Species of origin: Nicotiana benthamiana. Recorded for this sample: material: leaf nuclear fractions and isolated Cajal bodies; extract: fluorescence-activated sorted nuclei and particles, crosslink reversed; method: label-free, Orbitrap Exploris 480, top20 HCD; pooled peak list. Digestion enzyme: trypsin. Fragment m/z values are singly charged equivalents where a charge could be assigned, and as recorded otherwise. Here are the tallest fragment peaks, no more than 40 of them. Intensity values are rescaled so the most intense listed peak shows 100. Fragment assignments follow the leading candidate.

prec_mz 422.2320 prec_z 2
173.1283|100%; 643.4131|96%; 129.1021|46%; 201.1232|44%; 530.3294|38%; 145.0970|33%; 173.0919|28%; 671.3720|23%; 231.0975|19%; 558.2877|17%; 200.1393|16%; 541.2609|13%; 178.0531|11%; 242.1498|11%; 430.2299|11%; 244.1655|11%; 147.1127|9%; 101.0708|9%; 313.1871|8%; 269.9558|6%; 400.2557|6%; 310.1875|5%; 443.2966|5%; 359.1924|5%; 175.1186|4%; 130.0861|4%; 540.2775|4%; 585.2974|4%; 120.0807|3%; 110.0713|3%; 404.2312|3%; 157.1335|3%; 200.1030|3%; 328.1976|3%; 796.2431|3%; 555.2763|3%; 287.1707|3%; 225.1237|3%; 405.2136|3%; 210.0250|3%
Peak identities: y2 = 231.0975 | y3 = 359.1924 | y4 = 430.2299 | y5 = 558.2877 | y6 = 671.3720 | b2 = 173.0919 | y5-18 = 540.2775 | y5-17 = 541.2609 | a2 = 145.0970 | AIQ internal = 313.1871 | QAK internal = 328.1976 | imm Q = 101.0708
Best match: TAIQAKPD
Confidence: confident
Mods: none; Elemental formula: C36H62N10O13; Intensity explained: 28%; Backbone bonds with an ion: 5 of 7; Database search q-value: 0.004; Order not shown by the fragments: T1-A2, P7-D8